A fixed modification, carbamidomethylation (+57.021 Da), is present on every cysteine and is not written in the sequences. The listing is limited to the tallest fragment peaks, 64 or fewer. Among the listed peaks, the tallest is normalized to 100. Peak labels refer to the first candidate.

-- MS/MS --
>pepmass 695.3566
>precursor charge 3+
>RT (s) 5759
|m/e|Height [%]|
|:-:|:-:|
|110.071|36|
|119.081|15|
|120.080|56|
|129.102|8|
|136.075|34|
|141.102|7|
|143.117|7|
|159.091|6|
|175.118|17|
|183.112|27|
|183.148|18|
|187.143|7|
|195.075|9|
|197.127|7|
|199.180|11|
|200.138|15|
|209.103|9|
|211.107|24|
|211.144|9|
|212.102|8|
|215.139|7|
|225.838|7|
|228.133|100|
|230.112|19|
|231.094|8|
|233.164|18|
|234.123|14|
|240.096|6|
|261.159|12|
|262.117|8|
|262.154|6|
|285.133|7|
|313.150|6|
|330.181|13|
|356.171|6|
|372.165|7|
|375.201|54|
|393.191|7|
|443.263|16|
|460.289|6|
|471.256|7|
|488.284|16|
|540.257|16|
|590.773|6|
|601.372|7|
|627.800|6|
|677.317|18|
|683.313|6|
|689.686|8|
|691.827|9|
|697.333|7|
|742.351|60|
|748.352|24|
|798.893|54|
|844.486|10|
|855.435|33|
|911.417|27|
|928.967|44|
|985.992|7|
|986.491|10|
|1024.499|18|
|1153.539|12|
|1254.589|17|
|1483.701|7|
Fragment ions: 175.118 (y1), 262.154 (y2), 393.191 (y3), 540.257 (y4), 677.317 (y5), 748.352 (y6), 911.417 (y7), 1024.499 (y8), 1153.539 (y9), 1254.589 (y10), 627.800 (y10++), 691.827 (y11++), 1483.701 (y12), 742.351 (y12++), 798.893 (y13++), 855.435 (y14++), 928.967 (y15++), 985.992 (y16++), 228.133 (b2), 375.201 (b3), 488.284 (b4), 601.372 (b5), 262.117 (y4-NH3++), 683.313 (y11-NH3++), 211.107 (b2-NH3), 471.256 (b4-NH3), 200.138 (a2), 460.289 (a4), 689.686 (parent-NH3+++), 187.143 (int. IT-CO), 197.127 (int. IT-H2O), 209.103 (int. AH), 212.102 (int. TQ-H2O), 215.139 (int. IT), 230.112 (int. TQ), 231.094 (int. TE), 233.164 (int. FL-CO), 261.159 (int. FL), 285.133 (int. HF), 356.171 (int. AHF), 372.165 (int. YAH), 110.071 (H immonium), 120.080 (F immonium), 136.075 (Y immonium), 986.491 (y16++ isotope)
What it could be:
#1 LNFLITQTELYAHFMSR, 99%
Molecular formula: C96H146N24O26S; Calculated monoisotopic mass: 2083.0561 Da; Explained intensity: 81%; Backbone bonds with an ion: 16 of 16; Measured neutral mass: 2083.048 Da

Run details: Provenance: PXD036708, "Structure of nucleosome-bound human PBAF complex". The sample is from Homo sapiens. Conditions of this sample: strain: Expi293F; material: purified recombinant PBAF complex bound to acetylated nucleosome; treatment: DSS cross-linking with ADP-BeF3. Digestion of the proteins employed trypsin. Acquisition details: instrument Q Exactive, fragmentation HCD.